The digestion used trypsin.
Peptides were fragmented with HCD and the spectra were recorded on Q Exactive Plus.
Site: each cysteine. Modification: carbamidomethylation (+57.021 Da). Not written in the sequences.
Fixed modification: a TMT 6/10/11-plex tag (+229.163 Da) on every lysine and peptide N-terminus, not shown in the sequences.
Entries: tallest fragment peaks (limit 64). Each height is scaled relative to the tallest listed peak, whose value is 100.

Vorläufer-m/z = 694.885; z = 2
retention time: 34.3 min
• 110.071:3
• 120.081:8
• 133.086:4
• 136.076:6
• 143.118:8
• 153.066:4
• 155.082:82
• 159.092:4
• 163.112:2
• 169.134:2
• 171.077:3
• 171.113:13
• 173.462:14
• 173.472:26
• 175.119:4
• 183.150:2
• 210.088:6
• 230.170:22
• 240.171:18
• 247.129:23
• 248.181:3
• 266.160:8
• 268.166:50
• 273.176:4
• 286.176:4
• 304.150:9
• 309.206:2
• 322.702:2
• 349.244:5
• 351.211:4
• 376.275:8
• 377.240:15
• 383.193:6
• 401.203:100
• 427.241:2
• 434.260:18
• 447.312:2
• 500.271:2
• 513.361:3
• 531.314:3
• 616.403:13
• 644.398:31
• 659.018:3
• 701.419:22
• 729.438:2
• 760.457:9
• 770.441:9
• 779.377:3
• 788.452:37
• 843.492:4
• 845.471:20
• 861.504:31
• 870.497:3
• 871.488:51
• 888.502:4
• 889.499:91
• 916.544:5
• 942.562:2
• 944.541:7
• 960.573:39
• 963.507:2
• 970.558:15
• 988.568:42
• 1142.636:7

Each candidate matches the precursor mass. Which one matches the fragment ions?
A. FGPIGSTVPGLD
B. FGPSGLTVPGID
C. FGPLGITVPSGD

A
Totals of matched b and y ions: 13 for A, 11 for B and 5 for C.

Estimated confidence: confident, 99%
What each peak is:
  247.129 y2
  304.150 y3
  401.203 y4
  500.271 y5
  377.240 b1
  434.260 b2
  531.314 b3
  644.398 b4
  701.419 b5
  788.452 b6
  889.499 b7
  988.568 b8
  1142.636 b10
  383.193 y4-H2O
  770.441 b6-H2O
  871.488 b7-H2O
  970.558 b8-H2O
  349.244 a1
  616.403 a4
  760.457 a6
  861.504 a7
  960.573 a8
  143.118 internal IG-CO
  155.082 internal GP
  171.113 internal IG
  268.166 internal GPI
  120.081 imm F
  230.170 whole tag